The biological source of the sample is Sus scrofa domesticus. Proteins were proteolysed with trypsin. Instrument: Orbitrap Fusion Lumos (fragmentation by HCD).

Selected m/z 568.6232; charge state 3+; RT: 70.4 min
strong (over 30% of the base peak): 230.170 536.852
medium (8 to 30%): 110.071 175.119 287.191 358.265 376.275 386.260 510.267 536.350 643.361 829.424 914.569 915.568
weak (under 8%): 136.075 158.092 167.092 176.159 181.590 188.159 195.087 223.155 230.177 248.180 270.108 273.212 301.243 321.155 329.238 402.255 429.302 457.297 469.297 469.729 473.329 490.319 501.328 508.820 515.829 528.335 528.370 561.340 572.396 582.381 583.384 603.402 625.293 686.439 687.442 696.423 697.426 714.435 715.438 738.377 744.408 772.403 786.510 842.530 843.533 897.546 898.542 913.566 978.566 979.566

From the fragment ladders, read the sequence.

Precursor at m/z 568.6232 and 3+, hence neutral mass 1702.848 Da.

y series, read from the C-terminus, beginning at water plus a proton (19.018):
y1 175.119: +156.101 = R
y ion 510.267: +335.148 = a gap of unknown composition
y ion 625.293: +115.026 = D
y ion 738.377: +113.084 = L/I
Taking the last y ion from MH+ leaves 965.48 = a gap of unknown composition

Series: b; read from: N-terminus; start: a proton (1.007):
b1 329.238: +328.231 = V with the terminal +229.16
b2 386.260: +57.022 = G
b3 457.297: +71.037 = A
b4 528.335: +71.038 = A
b5 643.361: +115.026 = D
b6 772.403: +129.042 = E
b7 829.424: +57.021 = G

Between the cleavages of b 829.424 and y 738.377, by the precursor mass: 137.06 = H

Combined: (+229.16)-VGAADEGHLD[gap 335.148]R. These steps give only the mass of each gap. Each L may be isoleucine.

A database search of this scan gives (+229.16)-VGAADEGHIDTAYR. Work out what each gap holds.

The gap of 335.148 is TAY, calculated 335.148.
Calculated mass 1702.848 Da; observed 1702.848 Da.

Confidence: high, 99%
Interpreted peaks: 175.119 [y_1 +R], 510.267 [y_4 +TAY], 625.293 [y_5 +D], 738.377 [y_6 +I], 329.238 [b_1 +(+229.16)-V], 386.260 [b_2 +G], 457.297 [b_3 +A], 528.335 [b_4 +A], 643.361 [b_5 +D], 772.403 [b_6 +E], 829.424 [b_7 +G], 158.092 [y_1-NH3], 321.155 [y_2-NH3], 301.243 [a_1], 358.265 [a_2], 429.302 [a_3], 744.408 [a_6], 110.071 [H immonium], 136.075 [Y immonium], 230.170 [intact tag]